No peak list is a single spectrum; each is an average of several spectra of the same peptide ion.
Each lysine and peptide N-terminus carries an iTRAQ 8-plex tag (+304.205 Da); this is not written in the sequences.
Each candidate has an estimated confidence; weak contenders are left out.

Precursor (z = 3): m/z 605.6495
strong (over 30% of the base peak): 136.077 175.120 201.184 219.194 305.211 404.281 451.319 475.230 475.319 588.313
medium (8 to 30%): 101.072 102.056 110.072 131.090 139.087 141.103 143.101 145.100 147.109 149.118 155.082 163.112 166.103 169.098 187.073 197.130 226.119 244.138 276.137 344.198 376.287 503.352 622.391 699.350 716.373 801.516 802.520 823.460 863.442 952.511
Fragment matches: immonium Q at 101.072; immonium E at 102.056; y1 at 175.120; internal-GE at 187.073; internal-FQ at 276.137; tag ion at 305.211; a1 at 376.287; b1 at 404.281; y4 at 475.230; b2 at 475.319; y5 at 588.313; b3 at 622.391; y6-NH3 at 699.350; y6 at 716.373; b6 at 823.460; y7 at 863.442; b7 at 952.511
Rank 1: VAFSGGEFQLNADR - 99%
PTMs: only the fixed ones
Matched intensity: 53%
Bond coverage: 9 of 13
Source protein: Protein YdgA (ydgA, P77804)
Location: 171-184
Organism: Escherichia coli
Residues whose order the peaks leave open: S4-G6, N11-D13

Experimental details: Species of origin: Escherichia coli. The method of fragmentation was HCD.